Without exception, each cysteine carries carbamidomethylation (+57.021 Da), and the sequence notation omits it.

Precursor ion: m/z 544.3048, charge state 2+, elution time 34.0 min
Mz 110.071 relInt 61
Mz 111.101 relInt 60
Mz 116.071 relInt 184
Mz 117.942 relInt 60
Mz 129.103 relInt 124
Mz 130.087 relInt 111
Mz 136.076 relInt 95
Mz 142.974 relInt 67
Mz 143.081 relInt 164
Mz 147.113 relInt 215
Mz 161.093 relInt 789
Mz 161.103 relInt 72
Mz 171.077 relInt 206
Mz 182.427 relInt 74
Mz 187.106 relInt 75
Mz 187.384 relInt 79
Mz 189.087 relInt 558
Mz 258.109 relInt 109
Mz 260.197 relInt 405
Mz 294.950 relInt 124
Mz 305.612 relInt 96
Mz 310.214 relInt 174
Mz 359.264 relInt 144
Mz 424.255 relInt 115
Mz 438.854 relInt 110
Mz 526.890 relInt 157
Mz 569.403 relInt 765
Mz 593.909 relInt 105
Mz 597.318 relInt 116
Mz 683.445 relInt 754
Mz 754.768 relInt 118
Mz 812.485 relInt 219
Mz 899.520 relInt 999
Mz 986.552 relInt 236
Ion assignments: 147.113: y_1+, 260.197: y_2+, 359.264: y_3+, 569.403: y_5+, 683.445: y_6+, 812.485: y_7+, 899.520: y_8+, 986.552: y_9+, 189.087: b_2+, 129.103: y_1-H2O+, 130.087: y_1-NH3+, 171.077: b_2-H2O+, 258.109: b_3-H2O+, 161.093: a_2+, 310.214: PLV internal, 424.255: NPLV internal
Best hit: TSSENPLVIK [99%]
Modified residues: none
Chemical formula: C47H82N12O17
Monoisotopic mass: 1086.5921 Da
Mass error: +2.7 ppm
Cleavages seen: 8 of 9
Protein: Uncharacterized protein C4orf17 (C4orf17, Q53FE4)
Protein positions: 124-133
Protein's organism: Homo sapiens
Order not shown by the fragments: P6-L7

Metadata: Sampled organism(s): Homo sapiens. The sample was digested using trypsin. Frag. method: HCD.